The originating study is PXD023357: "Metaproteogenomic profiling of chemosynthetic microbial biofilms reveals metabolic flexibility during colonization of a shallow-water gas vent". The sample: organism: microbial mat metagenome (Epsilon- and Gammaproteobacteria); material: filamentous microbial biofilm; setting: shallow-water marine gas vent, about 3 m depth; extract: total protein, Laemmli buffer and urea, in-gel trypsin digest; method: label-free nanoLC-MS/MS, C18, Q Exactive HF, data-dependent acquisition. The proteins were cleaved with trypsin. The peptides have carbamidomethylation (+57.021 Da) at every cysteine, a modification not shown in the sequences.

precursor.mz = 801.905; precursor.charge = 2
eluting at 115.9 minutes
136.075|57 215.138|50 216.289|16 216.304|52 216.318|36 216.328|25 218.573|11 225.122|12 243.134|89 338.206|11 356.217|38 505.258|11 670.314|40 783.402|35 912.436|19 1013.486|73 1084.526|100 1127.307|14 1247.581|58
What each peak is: {"y10": 1084.526, "b2": 243.134, "y9": 1013.486, "y11": 1247.581, "imm(Y)": 136.075, "a2": 215.138, "y6": 670.314, "b3": 356.217, "y7": 783.402, "y8": 912.436, "b2-H2O": 225.122, "b3-H2O": 338.206}
Peptide: ELLYATELSTSGYR (confidence 0.99)
Mods: none; Calculated mass: 1601.7937 Da; Share of listed intensity explained: 78%; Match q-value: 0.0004